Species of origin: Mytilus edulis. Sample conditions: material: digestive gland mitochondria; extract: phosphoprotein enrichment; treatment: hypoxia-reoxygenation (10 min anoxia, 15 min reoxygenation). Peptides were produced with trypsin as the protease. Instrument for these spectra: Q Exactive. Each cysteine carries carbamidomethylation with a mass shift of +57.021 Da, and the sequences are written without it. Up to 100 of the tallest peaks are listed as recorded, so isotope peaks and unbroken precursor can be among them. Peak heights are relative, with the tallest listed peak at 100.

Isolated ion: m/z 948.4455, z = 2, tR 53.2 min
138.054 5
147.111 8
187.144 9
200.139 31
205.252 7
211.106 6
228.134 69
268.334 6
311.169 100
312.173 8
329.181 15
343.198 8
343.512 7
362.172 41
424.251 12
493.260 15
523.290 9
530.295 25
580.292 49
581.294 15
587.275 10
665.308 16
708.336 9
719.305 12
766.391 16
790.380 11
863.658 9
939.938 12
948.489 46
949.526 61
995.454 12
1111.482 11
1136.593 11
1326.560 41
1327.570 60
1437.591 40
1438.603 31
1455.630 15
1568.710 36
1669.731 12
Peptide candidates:
  NLTIQSEDNDSVSSGTTK | fairly high
Mods: none
Precursor mass error: +0.4 ppm
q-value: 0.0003
Ion assignments:
147.111	y1
200.139	a2
211.106	b2-NH3
228.134	b2
311.169	b3-H2O
312.173	b3-H2O isotope
329.181	b3
343.198	TIQ internal
424.251	b4-H2O
493.260	y5
580.292	y6
581.294	y6 isotope
719.305	y14-NH3++
766.391	y8
995.454	y10
1326.560	y13
1327.570	y13 isotope
1437.591	y14-NH3
1438.603	y14-NH3 isotope